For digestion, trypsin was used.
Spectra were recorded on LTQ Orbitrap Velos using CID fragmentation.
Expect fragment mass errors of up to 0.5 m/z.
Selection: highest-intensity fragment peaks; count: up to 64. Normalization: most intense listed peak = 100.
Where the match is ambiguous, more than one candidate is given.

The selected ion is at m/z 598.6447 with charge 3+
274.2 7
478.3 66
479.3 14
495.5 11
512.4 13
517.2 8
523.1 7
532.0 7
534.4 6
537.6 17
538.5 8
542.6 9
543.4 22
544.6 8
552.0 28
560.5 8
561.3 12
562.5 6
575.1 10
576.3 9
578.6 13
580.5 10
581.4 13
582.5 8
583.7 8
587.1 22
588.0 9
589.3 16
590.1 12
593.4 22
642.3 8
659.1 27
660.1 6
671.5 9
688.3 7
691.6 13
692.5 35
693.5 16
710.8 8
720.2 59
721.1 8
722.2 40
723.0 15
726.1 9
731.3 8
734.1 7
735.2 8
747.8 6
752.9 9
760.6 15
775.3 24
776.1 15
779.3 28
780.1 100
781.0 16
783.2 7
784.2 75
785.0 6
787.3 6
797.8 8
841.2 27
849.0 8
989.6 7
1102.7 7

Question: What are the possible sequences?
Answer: INQGFKEGDLVDGFVR, probability 99%

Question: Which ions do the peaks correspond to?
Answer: y2 (274.2), y4 (478.3), y4 13C (479.3), b9^2 (495.5), y14^3 (523.1), b10^2 (552.0), b5 (560.5), y15^3 (561.3), y5 (593.4), b12^2 (659.1), b6 (688.3), y12^2 (691.6), y6 (692.5), y6 13C (693.5), y13^2 (720.2), y14^2 (784.2), y15^2 (841.2), b9 (989.6), b10 (1102.7)

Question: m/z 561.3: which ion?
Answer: The m/z 561.3 peak is y15^3, meaning the last 15 residues (NQGFKEGDLVDGFVR), charge 3+.

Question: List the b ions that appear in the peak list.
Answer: b5, b6, b9, b10 and b12.